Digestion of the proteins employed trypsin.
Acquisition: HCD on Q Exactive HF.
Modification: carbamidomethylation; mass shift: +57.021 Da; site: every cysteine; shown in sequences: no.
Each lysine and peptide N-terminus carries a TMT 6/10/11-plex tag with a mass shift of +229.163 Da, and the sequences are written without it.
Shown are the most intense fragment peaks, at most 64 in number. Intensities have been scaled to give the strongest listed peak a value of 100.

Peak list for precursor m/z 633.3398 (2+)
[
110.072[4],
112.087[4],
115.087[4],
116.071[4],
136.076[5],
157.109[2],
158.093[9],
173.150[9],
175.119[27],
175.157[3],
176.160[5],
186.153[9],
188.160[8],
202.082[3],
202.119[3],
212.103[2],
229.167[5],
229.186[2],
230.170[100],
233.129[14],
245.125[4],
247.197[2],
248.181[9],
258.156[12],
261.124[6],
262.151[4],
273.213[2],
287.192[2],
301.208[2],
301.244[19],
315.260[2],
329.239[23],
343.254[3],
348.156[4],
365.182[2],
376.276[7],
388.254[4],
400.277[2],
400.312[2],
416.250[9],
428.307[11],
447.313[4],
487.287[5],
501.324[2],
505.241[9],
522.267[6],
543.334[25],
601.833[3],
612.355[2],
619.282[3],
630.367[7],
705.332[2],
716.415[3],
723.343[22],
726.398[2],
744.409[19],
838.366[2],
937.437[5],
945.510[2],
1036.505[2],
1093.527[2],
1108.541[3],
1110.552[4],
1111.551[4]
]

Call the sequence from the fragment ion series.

The precursor ion (m/z 633.3398, charge 2+) has a neutral mass of 1264.665 Da.

Start at 19.018 (water plus a proton) and follow the y series from the C-terminus:
y1 175.119: +156.101 = R
y2 262.151: +87.032 = S
y4 522.267: +260.116 = a gap that may be L/I + M(+15.99), or P + Y (this step gives no order)
y6 723.343: +201.076 = a gap that may be N + S (this step gives no order)
y7 838.366: +115.023 = D
y8 937.437: +99.071 = V
Interval from the last y ion to the full peptide (MH+): 328.24 = V with the terminal +229.16

Take a proton (1.007) as the start and read the b series from the N-terminus:
b1 329.239: +328.232 = V with the terminal +229.16
b2 428.307: +99.068 = V
b3 543.334: +115.027 = D
b4 630.367: +87.033 = S
b5 744.409: +114.042 = N

Result: VVDSN[gap 260.116]SR, incomplete where a mass is shown.

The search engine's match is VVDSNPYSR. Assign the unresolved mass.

260.116 Da is PY, whose residues add up to 260.116.
The peptide's calculated mass is 1264.661 Da.

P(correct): 0.99
Identified fragments: 175.119 y1 | 262.151 y2 | 522.267 y4 | 723.343 y6 | 838.366 y7 | 937.437 y8 | 329.239 b1 | 428.307 b2 | 543.334 b3 | 630.367 b4 | 744.409 b5 | 157.109 y1-H2O | 158.093 y1-NH3 | 245.125 y2-NH3 | 505.241 y4-NH3 | 619.282 y5-NH3 | 705.332 y6-H2O | 612.355 b4-H2O | 726.398 b5-H2O | 301.244 a1 | 400.312 a2 | 716.415 a5 | 202.082 int(SN) | 212.103 int(NP) | 233.129 int(PY-CO) | 261.124 int(PY) | 348.156 int(PYS) | 112.087 R-NH3 immonium | 136.076 Y immonium | 230.170 cleaved tag